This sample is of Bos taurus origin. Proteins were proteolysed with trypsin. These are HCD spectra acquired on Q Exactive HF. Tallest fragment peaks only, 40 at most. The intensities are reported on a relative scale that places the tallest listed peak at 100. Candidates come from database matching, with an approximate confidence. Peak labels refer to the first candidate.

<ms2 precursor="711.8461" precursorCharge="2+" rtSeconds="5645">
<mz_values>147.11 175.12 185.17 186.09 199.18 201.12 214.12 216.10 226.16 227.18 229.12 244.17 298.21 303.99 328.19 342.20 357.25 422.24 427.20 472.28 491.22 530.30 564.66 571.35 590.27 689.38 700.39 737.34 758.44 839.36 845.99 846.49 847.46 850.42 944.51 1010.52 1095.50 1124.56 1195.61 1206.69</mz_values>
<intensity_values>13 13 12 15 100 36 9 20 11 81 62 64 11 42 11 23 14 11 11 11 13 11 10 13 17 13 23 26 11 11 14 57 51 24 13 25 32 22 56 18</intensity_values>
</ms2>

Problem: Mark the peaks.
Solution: y1 = 175.12 | a2 = 201.12 | b2 = 229.12 | b3 = 328.19 | y3 = 427.20 | y4 = 590.27 | y5 = 737.34 | y6 = 850.42 | y8 = 1095.50

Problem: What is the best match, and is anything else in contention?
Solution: DLVNMLFYHDR
Confidence: 0.99
Probable co-eluting peptide: LLANYFEVDIPK (2+), giving y1 = 147.11 | b2 = 227.18 | y2 = 244.17 | b3 = 298.21 | y3 = 357.25 | y5 = 571.35 | y6 = 700.39 | y7 = 847.46 | y8 = 1010.52 | y9 = 1124.56